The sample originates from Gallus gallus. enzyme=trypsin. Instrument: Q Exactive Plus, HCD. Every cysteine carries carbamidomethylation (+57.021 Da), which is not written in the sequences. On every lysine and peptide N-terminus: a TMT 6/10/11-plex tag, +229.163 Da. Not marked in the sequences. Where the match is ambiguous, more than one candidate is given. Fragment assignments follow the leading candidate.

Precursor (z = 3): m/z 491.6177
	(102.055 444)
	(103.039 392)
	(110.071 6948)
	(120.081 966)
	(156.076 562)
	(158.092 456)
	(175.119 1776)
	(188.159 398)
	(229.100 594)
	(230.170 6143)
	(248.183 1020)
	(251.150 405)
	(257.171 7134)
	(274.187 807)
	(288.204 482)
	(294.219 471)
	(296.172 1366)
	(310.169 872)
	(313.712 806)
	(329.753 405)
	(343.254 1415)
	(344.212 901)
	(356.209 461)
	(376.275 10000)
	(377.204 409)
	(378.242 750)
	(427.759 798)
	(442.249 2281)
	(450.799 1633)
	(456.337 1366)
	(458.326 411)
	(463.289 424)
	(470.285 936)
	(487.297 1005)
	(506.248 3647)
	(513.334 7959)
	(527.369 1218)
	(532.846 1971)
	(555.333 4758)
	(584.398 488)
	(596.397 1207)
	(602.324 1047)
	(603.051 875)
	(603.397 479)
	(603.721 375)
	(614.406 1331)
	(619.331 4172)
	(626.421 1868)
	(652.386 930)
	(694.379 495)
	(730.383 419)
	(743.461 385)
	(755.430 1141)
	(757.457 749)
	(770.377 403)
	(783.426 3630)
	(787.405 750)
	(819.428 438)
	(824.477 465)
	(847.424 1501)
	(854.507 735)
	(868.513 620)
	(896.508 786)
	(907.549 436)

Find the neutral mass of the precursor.
1471.831 Da, from (m/z − 1.00728) × 3.

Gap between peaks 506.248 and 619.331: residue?
The spacing comes out at 113.083. That corresponds to leucine or isoleucine (L/I), residue mass 113.084.

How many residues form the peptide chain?
Its length is 8 residues.

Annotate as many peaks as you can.
102.055 E immonium | 110.071 H immonium | 229.100 internal PM | 230.170 tag ion | 251.150 internal IH | 257.171 y2++ | 313.712 y3++ | 376.275 y1 | 377.204 b1 | 427.759 y5++ | 442.249 b2-CH4SO | 470.285 prec-CH4SO+++ | 506.248 b2 | 513.334 y2 | 555.333 b3-CH4SO | 619.331 b3 | 626.421 y3 | 652.386 b4-CH4SO | 757.457 y4 | 783.426 b5-CH4SO | 819.428 a5 | 847.424 b5 | 854.507 y5 | 896.508 b6-CH4SO

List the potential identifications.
{"M(+15.99)ELPMIHK": 0.99}

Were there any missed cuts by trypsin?
No, none.

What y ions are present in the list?
y1, y2, y3, y4 and y5.

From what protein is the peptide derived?
AT-rich interaction domain 1A (ARID1A, A0A8V0YQD7), residues 1855 to 1862.